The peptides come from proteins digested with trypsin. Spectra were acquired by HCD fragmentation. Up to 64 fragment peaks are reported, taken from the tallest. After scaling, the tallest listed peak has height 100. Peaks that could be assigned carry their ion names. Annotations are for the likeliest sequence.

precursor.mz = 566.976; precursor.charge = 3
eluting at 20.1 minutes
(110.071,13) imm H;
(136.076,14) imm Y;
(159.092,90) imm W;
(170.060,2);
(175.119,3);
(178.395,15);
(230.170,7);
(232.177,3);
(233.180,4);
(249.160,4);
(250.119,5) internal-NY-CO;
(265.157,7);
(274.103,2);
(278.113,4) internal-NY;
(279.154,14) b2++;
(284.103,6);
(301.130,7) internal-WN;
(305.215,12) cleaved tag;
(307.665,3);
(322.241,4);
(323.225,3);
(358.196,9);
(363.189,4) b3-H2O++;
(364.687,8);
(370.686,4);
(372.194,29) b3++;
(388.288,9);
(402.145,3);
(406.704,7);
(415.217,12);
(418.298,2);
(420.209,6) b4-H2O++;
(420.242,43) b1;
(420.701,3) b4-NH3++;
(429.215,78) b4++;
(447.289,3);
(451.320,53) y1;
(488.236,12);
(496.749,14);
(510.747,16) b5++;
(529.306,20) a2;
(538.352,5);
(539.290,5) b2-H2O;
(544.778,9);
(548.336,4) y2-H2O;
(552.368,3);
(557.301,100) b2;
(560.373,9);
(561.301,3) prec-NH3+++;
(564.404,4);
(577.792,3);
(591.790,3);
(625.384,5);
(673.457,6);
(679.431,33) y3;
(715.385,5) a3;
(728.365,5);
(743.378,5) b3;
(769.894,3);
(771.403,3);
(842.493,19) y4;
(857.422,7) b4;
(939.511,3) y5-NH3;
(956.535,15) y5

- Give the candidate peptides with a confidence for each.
  (+304.21)-DHWNYLDK(+304.21)
Est. probability: 0.99

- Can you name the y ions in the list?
  y1, y3, y4 and y5.

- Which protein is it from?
  L-2-aminoadipate reductase (LYS2, P07702), residues 653 to 660.

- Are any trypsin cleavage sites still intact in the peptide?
  None were missed.

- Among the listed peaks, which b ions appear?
  b1, b2, b3, b4 and b5.